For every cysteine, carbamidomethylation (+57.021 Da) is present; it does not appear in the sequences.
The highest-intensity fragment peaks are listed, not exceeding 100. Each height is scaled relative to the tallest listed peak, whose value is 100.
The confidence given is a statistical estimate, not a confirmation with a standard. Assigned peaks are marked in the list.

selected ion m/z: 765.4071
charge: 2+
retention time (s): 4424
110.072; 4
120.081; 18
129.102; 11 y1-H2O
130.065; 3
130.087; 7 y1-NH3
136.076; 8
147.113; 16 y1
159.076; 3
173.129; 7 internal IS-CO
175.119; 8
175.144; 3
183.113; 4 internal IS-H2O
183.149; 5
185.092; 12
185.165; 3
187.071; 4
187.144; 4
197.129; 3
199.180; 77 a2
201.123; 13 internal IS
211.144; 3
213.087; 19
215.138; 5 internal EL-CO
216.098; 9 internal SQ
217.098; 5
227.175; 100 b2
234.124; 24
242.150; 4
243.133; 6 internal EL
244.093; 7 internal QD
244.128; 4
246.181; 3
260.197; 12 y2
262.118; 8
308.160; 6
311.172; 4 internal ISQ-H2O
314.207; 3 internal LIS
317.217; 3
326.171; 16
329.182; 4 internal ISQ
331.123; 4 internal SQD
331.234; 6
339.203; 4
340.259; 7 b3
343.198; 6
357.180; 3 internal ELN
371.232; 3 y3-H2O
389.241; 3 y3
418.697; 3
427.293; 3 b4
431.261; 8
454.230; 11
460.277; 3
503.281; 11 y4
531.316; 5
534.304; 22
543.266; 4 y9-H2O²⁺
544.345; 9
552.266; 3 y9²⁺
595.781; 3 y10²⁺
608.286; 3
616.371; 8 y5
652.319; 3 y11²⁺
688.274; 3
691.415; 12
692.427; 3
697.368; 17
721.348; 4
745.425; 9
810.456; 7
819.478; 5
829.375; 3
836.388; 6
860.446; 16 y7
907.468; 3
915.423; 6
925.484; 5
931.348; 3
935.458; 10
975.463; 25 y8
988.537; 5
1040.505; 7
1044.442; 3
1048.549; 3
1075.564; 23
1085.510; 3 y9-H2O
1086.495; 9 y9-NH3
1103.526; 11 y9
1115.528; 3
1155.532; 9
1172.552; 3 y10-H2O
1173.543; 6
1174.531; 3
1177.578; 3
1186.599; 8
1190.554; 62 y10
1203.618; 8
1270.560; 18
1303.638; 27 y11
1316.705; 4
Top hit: LLISQDDELNELK (confidence 99%)
Molecular formula: C66H112N16O25; Calculated mass: 1528.7985 Da; Precursor mass error: +0.8 ppm; Bonds covered: 10 of 12; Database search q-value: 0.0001; Protein's organism: Giardia intestinalis

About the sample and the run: Taxon: Giardia lamblia ATCC 50803. Sample conditions: material: trophozoite cells; medium: TYI-S-33; strain: WB-C6; genotype: parental, metronidazole sensitive. Peptides were generated by digestion with trypsin. Setup: Q Exactive Plus, HCD.